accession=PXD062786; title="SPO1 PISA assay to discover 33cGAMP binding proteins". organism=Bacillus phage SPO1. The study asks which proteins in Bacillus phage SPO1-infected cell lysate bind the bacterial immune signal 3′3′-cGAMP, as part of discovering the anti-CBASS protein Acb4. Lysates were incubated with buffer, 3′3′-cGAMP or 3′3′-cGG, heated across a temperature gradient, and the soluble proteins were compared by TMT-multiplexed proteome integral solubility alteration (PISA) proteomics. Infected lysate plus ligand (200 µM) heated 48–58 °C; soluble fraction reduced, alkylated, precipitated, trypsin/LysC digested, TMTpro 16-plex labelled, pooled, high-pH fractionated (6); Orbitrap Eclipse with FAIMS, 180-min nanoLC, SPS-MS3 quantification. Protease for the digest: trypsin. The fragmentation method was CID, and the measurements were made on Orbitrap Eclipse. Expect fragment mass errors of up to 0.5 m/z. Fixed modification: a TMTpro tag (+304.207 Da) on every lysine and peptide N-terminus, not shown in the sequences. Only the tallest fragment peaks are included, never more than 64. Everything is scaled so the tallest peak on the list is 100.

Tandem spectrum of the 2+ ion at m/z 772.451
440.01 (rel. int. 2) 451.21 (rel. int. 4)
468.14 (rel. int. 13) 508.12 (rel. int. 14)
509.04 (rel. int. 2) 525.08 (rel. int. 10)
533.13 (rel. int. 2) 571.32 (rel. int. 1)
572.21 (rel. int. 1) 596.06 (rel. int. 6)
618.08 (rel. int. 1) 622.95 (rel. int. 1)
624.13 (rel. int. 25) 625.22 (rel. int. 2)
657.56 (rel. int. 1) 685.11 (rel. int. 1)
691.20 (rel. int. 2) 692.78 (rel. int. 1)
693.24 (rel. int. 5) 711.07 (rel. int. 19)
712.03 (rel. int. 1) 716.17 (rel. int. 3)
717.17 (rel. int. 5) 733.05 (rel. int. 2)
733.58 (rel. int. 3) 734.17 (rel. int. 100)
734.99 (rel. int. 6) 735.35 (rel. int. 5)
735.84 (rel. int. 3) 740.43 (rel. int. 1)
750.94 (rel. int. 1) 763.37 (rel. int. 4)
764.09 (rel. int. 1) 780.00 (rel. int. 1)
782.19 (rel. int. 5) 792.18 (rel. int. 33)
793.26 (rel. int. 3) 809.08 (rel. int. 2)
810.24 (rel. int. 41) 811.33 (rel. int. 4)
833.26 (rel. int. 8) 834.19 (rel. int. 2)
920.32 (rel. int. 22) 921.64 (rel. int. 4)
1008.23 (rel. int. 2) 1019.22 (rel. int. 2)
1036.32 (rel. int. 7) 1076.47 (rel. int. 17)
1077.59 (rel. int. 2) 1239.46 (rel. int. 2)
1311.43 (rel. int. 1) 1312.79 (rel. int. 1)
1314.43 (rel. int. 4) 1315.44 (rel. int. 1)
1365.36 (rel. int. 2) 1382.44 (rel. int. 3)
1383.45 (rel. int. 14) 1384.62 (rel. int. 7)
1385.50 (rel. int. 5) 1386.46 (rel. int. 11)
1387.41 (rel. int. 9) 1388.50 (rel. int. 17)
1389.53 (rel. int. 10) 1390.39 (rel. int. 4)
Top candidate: YGVSVPEGK
Estimated confidence: almost certain
PTMs: only the fixed ones | Formula: C58[13C]14H116N12[15N]4O20 | Calculated mass: 1542.8903 Da | Matched intensity: 73% | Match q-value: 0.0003 | Precursor neutral mass: 1542.887 Da | Order taken from the database: P6-E7
Peaks accounted for: 451.21 y1, 508.12 y2, 734.17 y4, 833.26 y5, 920.32 y6, 1076.47 y8, 468.14 b1, 525.08 b2, 624.13 b3, 711.07 b4, 810.24 b5, 1036.32 b7, 716.17 y4-H2O, 717.17 y4-NH3, 693.24 b4-H2O, 792.18 b5-H2O, 440.01 a1, 596.06 a3, 782.19 a5, 763.37 parent-H2O 2+, 509.04 y2 M+1, 625.22 b3 M+1, 712.03 b4 M+1, 734.99 y4 M+1, 811.33 b5 M+1, 834.19 y5 M+1, 1077.59 y8 M+1